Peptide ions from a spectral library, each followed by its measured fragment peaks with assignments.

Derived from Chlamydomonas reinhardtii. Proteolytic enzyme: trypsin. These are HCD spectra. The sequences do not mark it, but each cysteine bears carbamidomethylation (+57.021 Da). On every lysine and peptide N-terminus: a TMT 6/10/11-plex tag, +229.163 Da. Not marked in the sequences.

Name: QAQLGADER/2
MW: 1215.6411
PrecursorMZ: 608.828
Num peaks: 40
110.071 105
112.086 54 R-NH3 immonium
116.070 57
154.060 34
156.076 129
158.092 61 y1-NH3
175.118 443 y1
176.159 20
213.097 47
226.117 30
230.169 254 whole tag
245.075 32 internal-DE
269.123 58
286.150 47 y2-H2O
287.134 64 y2-NH3
304.160 999 y2
330.233 125 a1
358.227 261 b1
384.149 32
401.269 32 a2
429.264 124 b2
446.290 49
458.279 17
529.327 51 a3
547.246 29 y5
557.322 306 b3
642.412 20 a4
660.328 35 y6
670.406 129 b4
727.427 134 b5
770.470 32 a6
798.465 51 b6
859.422 138 y8
896.464 46 b7-NH3
913.490 315 b7
933.450 35
987.485 37
1058.515 76
1059.517 145
1061.530 113
Reliability: 99%

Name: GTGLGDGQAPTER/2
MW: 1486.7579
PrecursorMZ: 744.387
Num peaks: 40
122.571 48
171.112 55 internal-GL
175.118 458 y1
178.282 48
188.159 108
199.108 48 internal-PT
230.169 393 whole tag
269.123 69
287.191 74 b1
388.935 48
389.243 52
445.259 121 b3
485.234 203 y4-NH3
502.261 51 y4
527.134 58
556.271 72 y5-NH3
558.344 96 b4
606.606 49
620.447 57
633.376 107
646.870 74
722.872 66
730.389 475 b6
735.884 189
735.955 56
758.377 999 y7
916.475 106
946.373 71
946.525 57
946.645 67
986.510 67 b9
987.508 113
1106.464 53
1196.267 54
1259.604 74
1313.636 56 b12
1330.636 194
1331.637 249
1409.973 63
1460.461 55
Reliability: 98%

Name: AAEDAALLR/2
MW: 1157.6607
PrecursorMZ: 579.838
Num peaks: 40
112.087 116 R-NH3 immonium
156.112 114
158.092 165 y1-NH3
175.118 990 y1
188.159 66
214.154 71
227.174 53 internal-LL
230.169 577 whole tag
256.164 72 internal-AAL
271.175 201 y2-NH3
273.211 152 a1
288.201 92 y2
301.206 138 b1
344.178 52
361.217 51
372.242 114 b2
376.274 126
384.259 71 y3-NH3
458.186 50
501.284 129 b3
504.332 62
543.359 934 y5
570.829 62 parent-H2O++
616.311 787 b4
658.386 148 y6
687.348 638 b5
730.390 101 a6
758.385 999 b6
843.473 80 a7
858.464 180 y8
871.469 412 b7
929.500 177
945.061 51
983.511 57
984.509 105
986.523 65
1000.539 186
1001.538 478
1003.547 260
1004.545 286
Reliability: 99%

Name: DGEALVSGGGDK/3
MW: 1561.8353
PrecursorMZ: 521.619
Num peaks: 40
115.050 62 internal-GG
115.086 50
117.066 41 internal-SG-CO
145.060 108 internal-SG
172.071 27 internal-GGG
175.118 55
187.107 35 internal-VS
197.128 27
202.081 36 internal-SGG
215.138 46
230.169 269 whole tag
242.112 322
246.154 37 y2++
345.196 35 b1
351.701 42
371.155 72
376.274 590 y1
392.722 119
402.217 38 b2
409.232 69
447.311 267
491.301 153 y2
503.264 47 a3
531.259 397 b3
548.322 175 y3
558.343 47
574.301 141 a4
576.353 298
601.292 28
602.296 999 b4
605.343 243 y4
662.364 248 y5
687.384 377 a5
702.396 53
714.376 27
715.379 742 b5
720.406 59
749.396 302 y6
800.459 53
814.447 66 b6
Reliability: 99%

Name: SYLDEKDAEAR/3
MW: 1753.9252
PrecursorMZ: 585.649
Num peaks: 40
112.087 76 R-NH3 immonium
115.087 50
116.071 55
136.075 257 Y immonium
158.092 158 y1-NH3
175.119 522 y1
198.123 74
229.129 65 y2-NH3
230.170 491 whole tag
244.129 50
246.156 491 y2
289.207 49 a1
317.202 89 b1
321.155 90
358.264 205
446.235 268 y4
451.265 297
480.265 120 b2
510.785 53
524.284 136 y7++
541.316 51
553.805 999
593.348 65 b3
602.336 54 internal-DEK
620.302 108
655.354 340 b7++
656.344 480
690.873 71 b8++
708.375 223 b4
720.343 75
741.391 60
755.394 96 b9++
769.428 126
794.403 71
798.902 54
799.407 100
837.417 49 b5
877.439 56
949.474 159
951.489 94
Reliability: 99%

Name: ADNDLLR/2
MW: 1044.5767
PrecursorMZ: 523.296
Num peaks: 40
110.071 44
112.087 70 R-NH3 immonium
115.086 41
116.070 78
120.081 27
156.113 57
158.092 147 y1-NH3
175.118 699 y1
175.156 27
188.159 39
199.180 27
230.169 385 whole tag
271.175 117 y2-NH3
273.212 61 a1
288.202 55 y2
301.206 81 b1
319.216 35
343.160 28 internal-NDL
344.248 34
345.103 38 internal-DND
376.274 155
401.286 441 y3
416.233 293 b2
433.260 27
459.312 92
516.311 28 y4
530.276 119 b3
573.318 67
613.329 39 y5-NH3
628.275 42 b4-NH3
630.355 293 y5
645.302 999 b4
730.391 41 a5
745.381 79 y6
758.386 313 b5
816.420 64
843.469 46 a6
871.461 45 b6
887.455 127
888.456 233
Reliability: 99%